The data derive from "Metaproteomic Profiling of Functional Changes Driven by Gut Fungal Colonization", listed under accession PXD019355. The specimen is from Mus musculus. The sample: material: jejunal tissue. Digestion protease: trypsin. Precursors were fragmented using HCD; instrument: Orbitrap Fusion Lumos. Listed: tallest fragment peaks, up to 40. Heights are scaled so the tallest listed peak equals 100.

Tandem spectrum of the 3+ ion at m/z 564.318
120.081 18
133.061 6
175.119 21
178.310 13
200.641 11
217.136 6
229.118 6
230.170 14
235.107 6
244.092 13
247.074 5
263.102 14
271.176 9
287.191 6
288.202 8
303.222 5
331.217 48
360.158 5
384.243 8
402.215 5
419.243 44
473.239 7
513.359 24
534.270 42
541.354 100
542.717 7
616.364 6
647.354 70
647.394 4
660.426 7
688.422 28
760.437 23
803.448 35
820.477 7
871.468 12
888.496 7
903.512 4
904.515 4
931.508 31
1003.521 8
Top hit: [+229.1629]-TPLFDQIIDMLR
Certainty: very strong, 99%
Modifications: a TMT 6/10/11-plex tag on the N-terminus | Elemental formula: C74[13C]4H128N17[15N]O21S | Intensity explained: 90% | Bond coverage: 10 of 11 | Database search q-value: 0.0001 | Taxon: Mus musculus | Measured neutral mass: 1689.932 Da | Stretches of unproven order: P2-L3
Explained peaks:
541.354,b3
647.354,y5
331.217,b1
419.243,y3
534.270,y4
803.448,b5
931.508,b6
688.422,b4
513.359,a3
760.437,y6
175.119,y1
120.081,imm F
263.102,int(FD)
230.170,tag ion
244.092,int(DQ)
871.468,y7-NH3
271.176,y2-NH3
1003.521,y8
288.202,y2
660.426,a4
473.239,int(PLFD)
888.496,y7
229.118,int(ID)
235.107,int(FD-CO)
360.158,int(IDM)
247.074,int(DM)
303.222,a1
402.215,y3-NH3
904.515,a6 iso1
903.512,a6